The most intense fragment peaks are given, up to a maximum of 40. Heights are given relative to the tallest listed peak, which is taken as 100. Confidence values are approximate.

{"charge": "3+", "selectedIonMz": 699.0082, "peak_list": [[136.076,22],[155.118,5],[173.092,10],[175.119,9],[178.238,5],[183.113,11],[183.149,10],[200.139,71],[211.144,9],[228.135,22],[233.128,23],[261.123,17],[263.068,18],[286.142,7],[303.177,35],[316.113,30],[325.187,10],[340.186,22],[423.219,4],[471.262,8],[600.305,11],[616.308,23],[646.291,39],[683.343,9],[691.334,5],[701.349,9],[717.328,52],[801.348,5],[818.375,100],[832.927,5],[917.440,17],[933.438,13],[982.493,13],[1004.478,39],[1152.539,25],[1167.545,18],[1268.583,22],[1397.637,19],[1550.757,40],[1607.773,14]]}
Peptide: NLPYPIETYSVTANNDQR [99%]
PTMs: none
Theoretical neutral mass: 2094.0018 Da
Explained intensity: 75%
Bonds covered: 13 of 17
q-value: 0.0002
From protein: Protein DPCD (LOC113498350, A0A7E5W0M9)
Residues: 143-160
Taxon: Trichoplusia ni
Neutral mass: 2094.003 Da
Residues whose order the peaks leave open: N1-L2, P5-I6, N14-D16
Fragment matches: 136.076: immonium Y, 173.092: TA internal, 175.119: y1, 183.149: LP-CO internal, 200.139: a2, 211.144: LP internal, 228.135: b2, 233.128: PY-CO internal, 261.123: PY internal, 303.177: y2, 325.187: b3, 340.186: PIE internal, 471.262: LPYP internal, 600.305: PYPIE internal, 646.291: y5, 691.334: PIETYS internal, 701.349: PYPIET internal, 717.328: y6, 801.348: y7-NH3, 818.375: y7, 917.440: y8, 1004.478: y9, 1167.545: y10, 1268.583: y11, 1397.637: y12, 1607.773: y14

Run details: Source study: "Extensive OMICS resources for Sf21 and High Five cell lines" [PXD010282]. The study's record names Spodoptera frugiperda and Trichoplusia ni. Sample details: strain: High Five; material: cells; extract: tryptic peptides, high pH reversed-phase prefractionated; method: MaxQuant Andromeda peak list, HCD FTMS. Digest: trypsin. Charge deconvolution was applied to those fragments whose charge was readable.